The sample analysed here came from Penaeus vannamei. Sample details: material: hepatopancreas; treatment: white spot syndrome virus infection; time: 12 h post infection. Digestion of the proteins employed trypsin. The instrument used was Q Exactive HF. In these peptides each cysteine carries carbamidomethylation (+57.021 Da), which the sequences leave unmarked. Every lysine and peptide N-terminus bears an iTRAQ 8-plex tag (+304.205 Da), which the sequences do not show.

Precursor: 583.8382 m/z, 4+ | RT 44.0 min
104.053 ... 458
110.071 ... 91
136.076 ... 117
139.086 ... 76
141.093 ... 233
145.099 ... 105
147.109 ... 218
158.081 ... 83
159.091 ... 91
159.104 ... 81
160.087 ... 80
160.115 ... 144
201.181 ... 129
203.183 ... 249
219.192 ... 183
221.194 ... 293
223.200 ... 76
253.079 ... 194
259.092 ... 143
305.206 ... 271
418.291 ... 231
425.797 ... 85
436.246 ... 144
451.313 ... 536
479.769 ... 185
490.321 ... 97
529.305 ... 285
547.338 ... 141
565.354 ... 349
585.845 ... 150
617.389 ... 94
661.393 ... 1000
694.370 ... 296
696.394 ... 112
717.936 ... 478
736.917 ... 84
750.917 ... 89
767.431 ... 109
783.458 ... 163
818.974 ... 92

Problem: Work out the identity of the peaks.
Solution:
imm. M: 104.05
b1: 418.29
b2++: 425.80
y1: 451.31
b3++: 490.32
b4++: 547.34
y2: 565.35
b6++: 661.39
y3: 696.39
b7++: 717.94
y4: 767.43
b8++: 783.46
b9++: 818.97

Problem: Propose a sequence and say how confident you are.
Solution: LKENLDLMAMNK
P(correct): 99%

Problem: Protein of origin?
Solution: beta-N-acetylhexosaminidase (C7M84_017251, A0A423SKW6), residues 184 to 195 (not unique: other genes encoding it, 2).

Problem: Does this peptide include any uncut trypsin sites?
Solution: The number of missed sites is 1: after K2.

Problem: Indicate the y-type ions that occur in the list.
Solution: y1, y2, y3 and y4.

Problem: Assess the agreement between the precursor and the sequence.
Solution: Calculation gives m/z 583.8428, hence an error of -7.9 ppm.